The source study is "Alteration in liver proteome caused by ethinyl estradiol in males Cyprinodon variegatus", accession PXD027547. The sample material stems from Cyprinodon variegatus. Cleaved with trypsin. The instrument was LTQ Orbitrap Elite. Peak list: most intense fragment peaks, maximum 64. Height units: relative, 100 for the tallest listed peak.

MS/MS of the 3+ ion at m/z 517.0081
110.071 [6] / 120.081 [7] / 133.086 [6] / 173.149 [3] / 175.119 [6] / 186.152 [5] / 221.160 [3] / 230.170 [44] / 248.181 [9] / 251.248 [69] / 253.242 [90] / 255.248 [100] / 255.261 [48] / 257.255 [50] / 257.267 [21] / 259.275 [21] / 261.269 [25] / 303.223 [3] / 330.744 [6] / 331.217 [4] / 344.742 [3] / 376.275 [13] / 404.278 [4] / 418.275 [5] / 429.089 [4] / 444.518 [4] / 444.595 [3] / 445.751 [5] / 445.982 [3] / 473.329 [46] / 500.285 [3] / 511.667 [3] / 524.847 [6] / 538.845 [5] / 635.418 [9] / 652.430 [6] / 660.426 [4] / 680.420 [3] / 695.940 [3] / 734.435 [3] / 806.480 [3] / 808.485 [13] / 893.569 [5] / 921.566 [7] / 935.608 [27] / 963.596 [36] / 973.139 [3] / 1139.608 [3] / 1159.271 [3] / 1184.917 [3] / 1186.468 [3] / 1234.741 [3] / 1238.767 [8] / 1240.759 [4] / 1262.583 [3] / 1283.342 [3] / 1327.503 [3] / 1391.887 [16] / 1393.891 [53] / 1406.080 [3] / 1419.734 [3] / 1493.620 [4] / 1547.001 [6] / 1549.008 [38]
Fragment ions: 376.275 = y1 +K[TMT6plex], 473.329 = y2 +P, 331.217 = b1 +[TMT6plex]-T, 344.742 = b2(2+) +K[TMT6plex], 418.275 = b3(2+) +F, 963.596 = b4 +Q, 538.845 = b5(2+) +L, 303.223 = a1, 935.608 = a4, 1549.008 = prec, 120.081 = imm. F, 230.170 = whole tag
Candidate peptides:
  [TMT6plex]-TK[TMT6plex]FQLPK[TMT6plex] (fairly confident, 90%)
PTMs: a TMT 6/10/11-plex tag on the N-terminus, a TMT 6/10/11-plex tag on K2 and a TMT 6/10/11-plex tag on K7 | Explained intensity: 25% | Backbone bonds with an ion: 6 of 6 | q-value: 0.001 | Precursor neutral mass: 1548.002 Da